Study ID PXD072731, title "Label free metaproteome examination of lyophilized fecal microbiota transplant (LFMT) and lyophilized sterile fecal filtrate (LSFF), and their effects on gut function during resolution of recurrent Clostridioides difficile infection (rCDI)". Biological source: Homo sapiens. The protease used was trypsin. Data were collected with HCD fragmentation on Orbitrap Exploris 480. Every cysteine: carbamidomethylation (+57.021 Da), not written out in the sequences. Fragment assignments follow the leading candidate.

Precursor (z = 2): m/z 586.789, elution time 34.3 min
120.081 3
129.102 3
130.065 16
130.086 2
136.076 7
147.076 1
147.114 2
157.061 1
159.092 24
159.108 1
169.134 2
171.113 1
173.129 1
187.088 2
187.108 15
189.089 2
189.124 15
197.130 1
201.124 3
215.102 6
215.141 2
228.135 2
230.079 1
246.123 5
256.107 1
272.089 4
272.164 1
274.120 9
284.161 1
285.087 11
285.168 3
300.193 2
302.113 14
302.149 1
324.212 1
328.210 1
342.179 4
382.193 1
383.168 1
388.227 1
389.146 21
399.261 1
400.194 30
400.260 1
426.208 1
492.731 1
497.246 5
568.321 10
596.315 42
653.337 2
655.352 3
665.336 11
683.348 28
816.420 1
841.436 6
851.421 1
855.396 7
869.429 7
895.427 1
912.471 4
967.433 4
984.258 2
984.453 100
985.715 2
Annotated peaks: 189.124 = y2 +VA | 285.168 = b2 +RQ | 400.194 = b3 +D | 497.246 = b4 +P | 596.315 = b5 +V | 683.348 = b6 +S | 342.179 = b6++ | 869.429 = b7 +W | 984.453 = b8 +D | 492.731 = b8++ | 171.113 = y2-H2O | 383.168 = b3-NH3 | 665.336 = b6-H2O | 851.421 = b7-H2O | 426.208 = b7-H2O++ | 967.433 = b8-NH3 | 568.321 = a5 | 655.352 = a6 | 841.436 = a7 | 169.134 = int PV-CO | 187.108 = int VS | 197.130 = int PV | 215.102 = int DV | 246.123 = int SW-CO | 256.107 = int SW-H2O | 274.120 = int SW | 284.161 = int PVS | 302.113 = int WD | 389.146 = int SWD | 159.092 = immonium W
Best hit: RQDPVSWDVA
Conf.: 0.99
Not ruled out: none found
Mods: none; Formula: C51H77N15O17; Theoretical neutral mass: 1171.5622 Da; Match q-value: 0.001